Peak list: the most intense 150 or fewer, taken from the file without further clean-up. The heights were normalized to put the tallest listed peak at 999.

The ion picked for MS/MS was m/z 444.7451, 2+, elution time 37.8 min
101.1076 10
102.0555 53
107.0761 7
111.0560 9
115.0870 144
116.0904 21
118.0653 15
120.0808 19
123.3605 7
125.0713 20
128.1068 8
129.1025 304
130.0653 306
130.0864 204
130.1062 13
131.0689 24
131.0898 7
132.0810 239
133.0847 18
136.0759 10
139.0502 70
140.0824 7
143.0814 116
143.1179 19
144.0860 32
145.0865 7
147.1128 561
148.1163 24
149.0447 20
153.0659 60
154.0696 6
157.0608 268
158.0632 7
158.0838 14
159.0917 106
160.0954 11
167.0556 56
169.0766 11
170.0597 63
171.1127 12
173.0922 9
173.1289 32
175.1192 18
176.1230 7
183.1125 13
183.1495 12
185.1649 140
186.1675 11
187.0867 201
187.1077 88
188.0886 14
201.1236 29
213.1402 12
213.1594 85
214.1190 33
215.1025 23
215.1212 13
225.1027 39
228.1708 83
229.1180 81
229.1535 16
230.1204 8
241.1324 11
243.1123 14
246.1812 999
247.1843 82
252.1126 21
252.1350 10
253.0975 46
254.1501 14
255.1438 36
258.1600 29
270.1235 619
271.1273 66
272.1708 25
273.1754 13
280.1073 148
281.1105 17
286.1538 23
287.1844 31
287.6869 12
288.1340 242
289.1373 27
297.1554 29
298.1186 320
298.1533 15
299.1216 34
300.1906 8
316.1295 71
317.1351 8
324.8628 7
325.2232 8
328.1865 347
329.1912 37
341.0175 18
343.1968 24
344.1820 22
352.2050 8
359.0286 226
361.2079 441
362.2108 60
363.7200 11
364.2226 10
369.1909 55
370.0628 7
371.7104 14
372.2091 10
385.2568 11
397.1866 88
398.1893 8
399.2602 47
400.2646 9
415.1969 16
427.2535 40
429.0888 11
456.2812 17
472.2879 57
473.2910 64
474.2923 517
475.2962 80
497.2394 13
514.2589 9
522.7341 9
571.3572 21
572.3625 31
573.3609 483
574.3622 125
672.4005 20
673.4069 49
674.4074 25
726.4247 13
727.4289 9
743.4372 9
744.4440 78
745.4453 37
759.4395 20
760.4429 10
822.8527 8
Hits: {"EWVIDVK": "near certain, 99%"}
PTMs: none; Precursor error: +0.4 ppm; Backbone bonds with an ion: 6 of 6; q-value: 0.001; Order not fixed by the main ion series: none
Assigned peaks: 147.1128 y1, 246.1812 y2, 361.2079 y3, 474.2923 y4, 573.3609 y5, 287.1844 y5++, 759.4395 y6, 316.1295 b2, 415.1969 b3, 129.1025 y1-H2O, 130.0864 y1-NH3, 228.1708 y2-H2O, 229.1535 y2-NH3, 343.1968 y3-H2O, 344.1820 y3-NH3, 456.2812 y4-H2O, 371.7104 y6-NH3++, 298.1186 b2-H2O, 397.1866 b3-H2O, 102.0555 a1, 288.1340 a2, 185.1649 internal-VI-CO, 187.1077 internal-DV-CO, 201.1236 internal-ID-CO, 213.1594 internal-VI, 215.1025 internal-DV, 229.1180 internal-ID, 258.1600 internal-WV-CO, 286.1538 internal-WV, 328.1865 internal-VID, 427.2535 internal-VIDV, 101.1076 immonium K, 159.0917 immonium W, 130.1062 y1-H2O 13C, 131.0898 y1-NH3 13C, 148.1163 y1 13C, 160.0954 immonium W 13C, 186.1675 internal-VI-CO 13C, 230.1204 internal-ID 13C, 247.1843 y2 13C, 287.6869 y5++ 13C, 289.1373 a2 13C, 299.1216 b2-H2O 13C, 317.1351 b2 13C, 329.1912 internal-VID 13C, 362.2108 y3 13C, 372.2091 y6-NH3++ 13C, 398.1893 b3-H2O 13C, 475.2962 y4 13C, 574.3622 y5 13C, 760.4429 y6 13C

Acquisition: Protease for the digest: trypsin. Spectra were acquired by HCD fragmentation; the instrument was Q Exactive HF.